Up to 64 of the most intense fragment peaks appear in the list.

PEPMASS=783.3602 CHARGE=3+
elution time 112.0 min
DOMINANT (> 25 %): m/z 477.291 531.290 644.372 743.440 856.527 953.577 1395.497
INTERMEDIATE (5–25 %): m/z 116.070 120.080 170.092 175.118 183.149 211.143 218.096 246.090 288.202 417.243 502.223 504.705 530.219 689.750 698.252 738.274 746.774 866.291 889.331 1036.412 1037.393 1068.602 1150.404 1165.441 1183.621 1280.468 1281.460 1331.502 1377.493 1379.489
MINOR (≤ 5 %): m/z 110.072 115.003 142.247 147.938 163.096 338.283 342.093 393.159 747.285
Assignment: NMFHPM[+15.9949]DFEDDPLVLNEIR
Assignment confidence: 99%
Theoretical neutral mass: 2347.0613 Da; Precursor error: -1.1 ppm; Explained intensity: 83%; Bonds covered: 14 of 18; Observed mass: 2347.059 Da
Fragment assignments:
mz,ion
175.12,y1
288.20,y2
417.24,y3
531.29,y4
644.37,y5
743.44,y6
856.53,y7
953.58,y8
477.29,y8²⁺
1068.60,y9
1183.62,y10
246.09,b2
393.16,b3
530.22,b4
889.33,b7
1165.44,b9
1280.47,b10
1395.50,b11
698.25,b11²⁺
746.77,b12²⁺
1331.50,b11-CH4SO
1377.49,b11-H2O
218.10,a2
502.22,a4
183.15,internal-PL-CO
211.14,internal-PL
110.07,H immonium
120.08,F immonium

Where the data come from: The sample was obtained from Homo sapiens. The study asks which post-translational modifications leucyl-tRNA synthetase (LARS) acquires when cells are stimulated with amino acids, linked to its lysosomal, mTORC1-activating role. FLAG-tagged LARS expressed in HEK293T cells was affinity-purified after 24 h amino acid starvation or after 1 h amino acid restimulation, and the LARS gel band was analysed for phosphorylation. Sample details: strain: HEK293T; material: cells; genotype: overexpression of FLAG-tagged LARS; extract: anti-FLAG affinity purification, in-gel digest of LARS band. Proteins were subjected to digestion with trypsin. Acquisition instrument: Orbitrap Eclipse.